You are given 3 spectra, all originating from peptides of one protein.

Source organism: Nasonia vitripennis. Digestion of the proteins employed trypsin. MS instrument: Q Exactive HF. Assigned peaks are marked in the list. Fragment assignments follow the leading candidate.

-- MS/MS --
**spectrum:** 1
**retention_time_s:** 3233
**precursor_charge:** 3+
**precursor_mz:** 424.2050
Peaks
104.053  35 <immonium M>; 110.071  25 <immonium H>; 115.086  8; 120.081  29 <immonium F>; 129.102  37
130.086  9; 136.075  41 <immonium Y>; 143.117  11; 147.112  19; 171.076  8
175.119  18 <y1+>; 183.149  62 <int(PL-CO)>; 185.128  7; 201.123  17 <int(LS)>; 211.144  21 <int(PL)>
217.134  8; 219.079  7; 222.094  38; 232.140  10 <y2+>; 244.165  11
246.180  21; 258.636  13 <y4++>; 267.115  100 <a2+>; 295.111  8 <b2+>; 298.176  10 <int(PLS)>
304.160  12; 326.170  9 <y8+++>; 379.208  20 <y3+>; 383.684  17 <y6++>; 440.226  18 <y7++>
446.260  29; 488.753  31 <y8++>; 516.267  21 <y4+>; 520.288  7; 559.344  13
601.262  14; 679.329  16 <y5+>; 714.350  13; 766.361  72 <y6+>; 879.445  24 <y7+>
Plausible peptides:
1. MYPLSYHFGR: 99%
Probable co-eluting peptide: DMKPELLAEVK, 3+, precursor 424.90. Ions: y1+ 147.112, y2+ 246.180, y4+ 446.260, y5+ 559.344, b5+ 601.262, b6+ 714.350

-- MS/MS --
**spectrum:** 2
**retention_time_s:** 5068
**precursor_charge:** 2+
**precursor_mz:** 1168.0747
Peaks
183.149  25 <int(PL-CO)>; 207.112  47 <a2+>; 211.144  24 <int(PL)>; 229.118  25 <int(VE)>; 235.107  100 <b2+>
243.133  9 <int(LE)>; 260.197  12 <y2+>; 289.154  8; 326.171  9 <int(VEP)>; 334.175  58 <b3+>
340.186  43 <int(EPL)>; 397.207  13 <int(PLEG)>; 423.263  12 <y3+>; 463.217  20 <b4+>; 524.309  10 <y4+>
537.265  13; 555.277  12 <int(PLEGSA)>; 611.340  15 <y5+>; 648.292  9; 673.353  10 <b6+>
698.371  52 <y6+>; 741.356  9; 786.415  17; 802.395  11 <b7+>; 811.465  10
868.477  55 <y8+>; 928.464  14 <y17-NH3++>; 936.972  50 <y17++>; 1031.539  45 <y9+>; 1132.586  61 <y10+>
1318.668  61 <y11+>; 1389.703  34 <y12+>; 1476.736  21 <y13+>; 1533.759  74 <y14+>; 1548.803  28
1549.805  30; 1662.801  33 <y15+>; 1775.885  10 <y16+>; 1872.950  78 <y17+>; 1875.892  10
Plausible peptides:
1. SFVEPLEGSAWTYGISSTYLK: 99%

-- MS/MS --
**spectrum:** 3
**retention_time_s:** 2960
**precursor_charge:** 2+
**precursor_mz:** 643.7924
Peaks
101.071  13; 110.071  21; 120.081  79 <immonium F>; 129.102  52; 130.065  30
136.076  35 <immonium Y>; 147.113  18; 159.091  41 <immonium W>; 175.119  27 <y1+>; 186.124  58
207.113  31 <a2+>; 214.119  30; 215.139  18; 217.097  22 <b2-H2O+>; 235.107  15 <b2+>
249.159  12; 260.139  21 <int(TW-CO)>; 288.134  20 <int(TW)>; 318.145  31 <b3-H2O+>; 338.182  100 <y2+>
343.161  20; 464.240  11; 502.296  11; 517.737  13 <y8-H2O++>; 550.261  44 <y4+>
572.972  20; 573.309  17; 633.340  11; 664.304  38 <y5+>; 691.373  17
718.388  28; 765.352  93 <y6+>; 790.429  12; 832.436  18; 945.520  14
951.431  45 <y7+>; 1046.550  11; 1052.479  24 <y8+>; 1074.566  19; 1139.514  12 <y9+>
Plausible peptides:
1. FSTWTNPDYR: 99%
Probable co-eluting peptide: NVELAQMVQQK, 2+, precursor 644.34. Ions: y1+ 147.113, b2+ 214.119, b3+ 343.161, y4+ 502.296, y5+ 633.340, y7+ 832.436, y8+ 945.520, y9+ 1074.566

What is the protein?
Epoxide hydrolase (EH1, B3U0E6).

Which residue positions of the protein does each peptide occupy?
SFVEPLEGSAWTYGISSTYLK (71-91), MYPLSYHFGR (279-288), FSTWTNPDYR (325-334).

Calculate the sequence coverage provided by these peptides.
The sequence coverage is 41 of 470 residues, equal to 9%.